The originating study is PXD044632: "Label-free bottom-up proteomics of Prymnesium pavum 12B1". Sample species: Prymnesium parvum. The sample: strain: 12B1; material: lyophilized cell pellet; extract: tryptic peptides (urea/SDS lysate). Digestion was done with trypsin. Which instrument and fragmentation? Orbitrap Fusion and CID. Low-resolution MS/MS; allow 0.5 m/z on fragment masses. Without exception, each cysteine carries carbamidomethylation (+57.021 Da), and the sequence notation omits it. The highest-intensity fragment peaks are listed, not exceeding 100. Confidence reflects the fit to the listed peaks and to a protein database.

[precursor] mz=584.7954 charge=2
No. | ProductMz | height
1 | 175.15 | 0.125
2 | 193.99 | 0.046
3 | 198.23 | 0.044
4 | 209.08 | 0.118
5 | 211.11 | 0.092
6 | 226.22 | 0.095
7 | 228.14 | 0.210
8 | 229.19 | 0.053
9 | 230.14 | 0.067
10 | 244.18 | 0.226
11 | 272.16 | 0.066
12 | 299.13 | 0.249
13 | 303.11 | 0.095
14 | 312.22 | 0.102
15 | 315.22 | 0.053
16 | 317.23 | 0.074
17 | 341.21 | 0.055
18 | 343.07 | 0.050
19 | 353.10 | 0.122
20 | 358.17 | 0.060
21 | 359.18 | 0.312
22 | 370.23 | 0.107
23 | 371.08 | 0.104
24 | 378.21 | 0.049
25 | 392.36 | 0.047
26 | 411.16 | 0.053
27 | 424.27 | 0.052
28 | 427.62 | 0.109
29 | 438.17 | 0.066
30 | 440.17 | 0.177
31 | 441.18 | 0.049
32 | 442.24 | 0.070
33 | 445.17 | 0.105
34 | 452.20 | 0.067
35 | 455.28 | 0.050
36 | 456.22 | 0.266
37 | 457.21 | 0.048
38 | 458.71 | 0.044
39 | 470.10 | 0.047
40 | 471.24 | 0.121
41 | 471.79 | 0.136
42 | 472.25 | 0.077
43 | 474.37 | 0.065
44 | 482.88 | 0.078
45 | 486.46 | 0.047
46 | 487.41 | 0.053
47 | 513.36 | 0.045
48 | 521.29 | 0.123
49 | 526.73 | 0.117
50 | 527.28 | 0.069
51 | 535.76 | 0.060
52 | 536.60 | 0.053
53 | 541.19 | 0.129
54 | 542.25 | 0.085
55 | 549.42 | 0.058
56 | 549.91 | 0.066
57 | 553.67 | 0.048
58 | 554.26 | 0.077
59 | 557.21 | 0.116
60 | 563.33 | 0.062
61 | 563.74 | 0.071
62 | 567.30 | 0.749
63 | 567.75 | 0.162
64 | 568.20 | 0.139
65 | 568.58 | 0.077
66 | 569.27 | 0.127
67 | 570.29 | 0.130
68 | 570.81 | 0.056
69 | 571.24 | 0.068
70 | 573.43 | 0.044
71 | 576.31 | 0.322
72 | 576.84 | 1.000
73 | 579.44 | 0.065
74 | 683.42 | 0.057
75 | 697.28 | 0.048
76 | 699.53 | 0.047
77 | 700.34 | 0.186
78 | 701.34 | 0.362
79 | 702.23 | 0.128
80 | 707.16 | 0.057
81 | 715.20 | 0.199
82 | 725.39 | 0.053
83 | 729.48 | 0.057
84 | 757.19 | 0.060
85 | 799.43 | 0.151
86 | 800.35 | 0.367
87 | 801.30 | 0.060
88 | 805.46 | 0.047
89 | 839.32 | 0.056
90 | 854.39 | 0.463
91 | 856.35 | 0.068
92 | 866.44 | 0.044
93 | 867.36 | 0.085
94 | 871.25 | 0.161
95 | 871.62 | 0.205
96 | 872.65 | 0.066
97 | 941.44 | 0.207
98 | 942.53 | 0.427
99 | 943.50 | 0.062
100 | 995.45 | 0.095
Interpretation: VQAAVMEHQR
Est. probability: 0.99
Modified residues: none
Precursor error: -4.8 ppm
From protein: DUF2470 domain-containing protein (AB1Y20_016352, A0AB34IDR1)
Position in protein: 82-91
Protein's organism: Prymnesium parvum
Order not shown by the fragments: V1-Q2
Ion assignments: y1 175.15 | b2-NH3 211.11 | b2 228.14 | b3 299.13 | y2 303.11 | b4-NH3 353.10 | b4 370.23 | y3 440.17 | y3 13C 441.18 | b5-NH3 452.20 | y8 2+ 471.24 | y4 569.27 | y5 700.34 | b7 729.48 | y6 799.43 | b8 866.44 | y8 941.44